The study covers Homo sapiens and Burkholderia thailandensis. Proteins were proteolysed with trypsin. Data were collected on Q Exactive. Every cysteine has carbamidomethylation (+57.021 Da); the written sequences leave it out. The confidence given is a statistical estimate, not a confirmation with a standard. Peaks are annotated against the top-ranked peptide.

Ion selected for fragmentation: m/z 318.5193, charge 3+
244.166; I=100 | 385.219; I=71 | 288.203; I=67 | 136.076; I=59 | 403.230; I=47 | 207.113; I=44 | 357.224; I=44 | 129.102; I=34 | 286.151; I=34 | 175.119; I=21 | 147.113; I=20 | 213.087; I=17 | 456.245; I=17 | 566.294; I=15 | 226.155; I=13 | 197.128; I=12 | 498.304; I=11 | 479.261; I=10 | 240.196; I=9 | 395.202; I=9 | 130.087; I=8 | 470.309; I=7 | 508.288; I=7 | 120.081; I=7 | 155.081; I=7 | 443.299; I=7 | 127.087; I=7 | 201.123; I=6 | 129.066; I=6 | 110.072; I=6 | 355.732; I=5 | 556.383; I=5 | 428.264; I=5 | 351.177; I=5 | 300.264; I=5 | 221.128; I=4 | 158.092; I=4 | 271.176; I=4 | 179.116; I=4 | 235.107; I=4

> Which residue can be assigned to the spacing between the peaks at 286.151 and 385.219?
A gap of 99.068 fits valine (V), residue mass 99.068.

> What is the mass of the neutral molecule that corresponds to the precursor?
Neutral mass = 3 × (m/z − 1.00728) = 952.536 Da.

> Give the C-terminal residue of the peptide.
K, that is, lysine.

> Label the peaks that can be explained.
244.166 y2
385.219 b3
357.224 a3
129.102 y1-18
286.151 b2
147.113 y1
456.245 y4
226.155 y2-18
498.304 b4
130.087 y1-17
470.309 a4

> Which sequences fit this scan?
REVLPDPK
Confidence: confident

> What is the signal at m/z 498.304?
The peak at m/z 498.304 is assigned to b4, which represents the first 4 residues (REVL), charge 1+.